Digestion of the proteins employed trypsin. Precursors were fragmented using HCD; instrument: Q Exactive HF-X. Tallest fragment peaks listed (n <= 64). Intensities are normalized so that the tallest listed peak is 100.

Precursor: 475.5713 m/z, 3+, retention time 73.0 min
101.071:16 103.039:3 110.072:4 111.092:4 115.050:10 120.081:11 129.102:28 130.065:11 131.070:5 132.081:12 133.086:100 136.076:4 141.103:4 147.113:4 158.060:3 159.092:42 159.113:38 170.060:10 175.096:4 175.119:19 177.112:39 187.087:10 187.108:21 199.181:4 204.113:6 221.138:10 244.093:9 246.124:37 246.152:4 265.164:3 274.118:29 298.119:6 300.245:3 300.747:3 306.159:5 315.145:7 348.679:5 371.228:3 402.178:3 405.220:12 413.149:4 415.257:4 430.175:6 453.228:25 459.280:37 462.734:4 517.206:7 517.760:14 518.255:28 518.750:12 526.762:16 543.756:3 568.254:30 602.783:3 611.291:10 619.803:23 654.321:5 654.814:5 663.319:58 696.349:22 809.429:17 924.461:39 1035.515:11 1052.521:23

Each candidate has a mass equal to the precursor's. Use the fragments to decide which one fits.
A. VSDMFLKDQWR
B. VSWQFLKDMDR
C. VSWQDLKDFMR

Answer C: VSWQDLKDFMR. Matched b and y ions by option: 4 for A, 8 for B and 15 for C.

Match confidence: confident, 99%
Ions assigned:
imm. Q: 101.071
imm. F: 120.081
imm. W: 159.092
a(2): 159.113
y(1): 175.119
b(2): 187.108
internal QD: 244.093
internal SW-CO: 246.124
internal SW: 274.118
y(2): 306.159
internal WQ: 315.145
y(5)(2+): 348.679
internal SWQ: 402.178
y(6)(2+): 405.220
internal WQD: 430.175
y(3): 453.228
y(7)(2+): 462.734
internal SWQD: 517.206
y(8)-H2O(2+): 517.760
y(8)-NH3(2+): 518.255
y(8)(2+): 526.762
y(4): 568.254
y(9)-NH3(2+): 611.291
y(9)(2+): 619.803
y(10)(2+): 663.319
y(5): 696.349
y(6): 809.429
y(7): 924.461
y(8): 1052.521